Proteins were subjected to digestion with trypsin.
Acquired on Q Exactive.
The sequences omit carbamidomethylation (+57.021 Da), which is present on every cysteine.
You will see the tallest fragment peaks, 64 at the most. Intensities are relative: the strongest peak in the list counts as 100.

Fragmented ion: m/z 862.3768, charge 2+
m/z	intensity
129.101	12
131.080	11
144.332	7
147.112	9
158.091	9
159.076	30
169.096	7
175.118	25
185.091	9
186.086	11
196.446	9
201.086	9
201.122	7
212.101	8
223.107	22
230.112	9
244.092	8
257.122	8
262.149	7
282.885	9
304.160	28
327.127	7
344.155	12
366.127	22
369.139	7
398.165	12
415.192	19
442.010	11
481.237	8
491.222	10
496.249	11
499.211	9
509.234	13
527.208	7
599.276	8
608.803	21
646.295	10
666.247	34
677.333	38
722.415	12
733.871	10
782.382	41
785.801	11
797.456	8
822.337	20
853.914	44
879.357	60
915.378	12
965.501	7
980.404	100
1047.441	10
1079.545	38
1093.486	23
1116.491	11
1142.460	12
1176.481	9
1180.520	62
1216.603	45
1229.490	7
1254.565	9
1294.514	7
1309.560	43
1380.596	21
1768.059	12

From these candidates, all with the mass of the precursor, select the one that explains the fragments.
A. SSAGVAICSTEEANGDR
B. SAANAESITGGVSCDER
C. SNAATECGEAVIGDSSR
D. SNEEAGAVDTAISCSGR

SAANAESITGGVSCDER, choice B.

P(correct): 0.90
Ions assigned:
m/z 980.404: y9
m/z 1180.520: y11
m/z 879.357: y8
m/z 1309.560: y12
m/z 666.247: y5
m/z 159.076: b2
m/z 304.160: y2
m/z 175.118: y1
m/z 1093.486: y10
m/z 1380.596: y13
m/z 822.337: y7
m/z 415.192: b5
m/z 398.165: b5-17
m/z 344.155: b4
m/z 131.080: a2
m/z 186.086: int(AN)
m/z 230.112: b3
m/z 158.091: y1-17
m/z 201.086: int(AE)
m/z 257.122: int(AAN)
m/z 212.101: b3-18
m/z 201.122: int(SI)
m/z 327.127: b4-17
m/z 527.208: b6-17